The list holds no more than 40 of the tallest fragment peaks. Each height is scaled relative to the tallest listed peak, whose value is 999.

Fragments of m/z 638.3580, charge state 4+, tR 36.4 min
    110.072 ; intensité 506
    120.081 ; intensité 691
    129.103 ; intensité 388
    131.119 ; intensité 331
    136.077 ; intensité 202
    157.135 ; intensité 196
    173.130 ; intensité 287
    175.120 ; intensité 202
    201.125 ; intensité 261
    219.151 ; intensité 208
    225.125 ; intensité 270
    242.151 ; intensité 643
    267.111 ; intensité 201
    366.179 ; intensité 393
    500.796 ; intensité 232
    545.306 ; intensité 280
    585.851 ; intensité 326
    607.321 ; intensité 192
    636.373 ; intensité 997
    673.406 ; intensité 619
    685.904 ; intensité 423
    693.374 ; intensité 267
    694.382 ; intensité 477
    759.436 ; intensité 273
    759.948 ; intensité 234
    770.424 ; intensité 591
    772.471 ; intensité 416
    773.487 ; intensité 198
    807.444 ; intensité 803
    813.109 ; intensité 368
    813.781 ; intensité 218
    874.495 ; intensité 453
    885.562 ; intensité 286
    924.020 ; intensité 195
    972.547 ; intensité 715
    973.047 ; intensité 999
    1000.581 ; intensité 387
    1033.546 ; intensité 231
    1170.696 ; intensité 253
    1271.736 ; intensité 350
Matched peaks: H immonium at 110.072, F immonium at 120.081, int. VT-CO at 173.130, y1 at 175.120, int. VT at 201.125, b2-NH3 at 225.125, b2 at 242.151, int. EH at 267.111, int. VEH at 366.179, y8^2 at 500.796, y4 at 545.306, y10^2 at 585.851, b5 at 607.321, y11^2 at 636.373, y5 at 673.406, y12^2 at 685.904, y18^3 at 694.382, y13^2 at 759.436, y20^3 at 770.424, y6 at 772.471, y21^3 at 813.109, y15^2 at 874.495, y7 at 885.562, y16^2 at 924.020, y17^2 at 972.547, y17^2+i at 973.047, y8 at 1000.581, b9 at 1033.546, y10 at 1170.696, y11 at 1271.736
Sequences that fit:
* IQVEHPVTEFVTGLDLVKEQIR	0.99
Modified residues: none; Elemental formula: C115H188N30O35; Calculated monoisotopic mass: 2549.3853 Da; Precursor mass error: +6.9 ppm; Share of listed intensity explained: 80%; Backbone bonds with an ion: 16 of 21; From protein: Biotin carboxylase (DEACI_2501, A0A8S0WZR5); Species: Acididesulfobacillus acetoxydans; Observed mass: 2549.403 Da

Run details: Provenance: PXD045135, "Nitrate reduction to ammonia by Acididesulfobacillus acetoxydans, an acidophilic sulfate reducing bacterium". Sample origin: Acididesulfobacillus acetoxydans. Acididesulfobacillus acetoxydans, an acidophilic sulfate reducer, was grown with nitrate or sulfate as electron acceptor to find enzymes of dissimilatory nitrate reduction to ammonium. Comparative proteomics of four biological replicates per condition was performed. The sample: strain: DSM 29876; material: cells; medium: anoxic basal medium with glycerol and yeast extract; time: mid-exponential phase; treatment: nitrate as electron acceptor (20 mM nitrate). The peptides result from digestion with trypsin. MS instrument: Orbitrap Exploris 480 | fragmentation: HCD.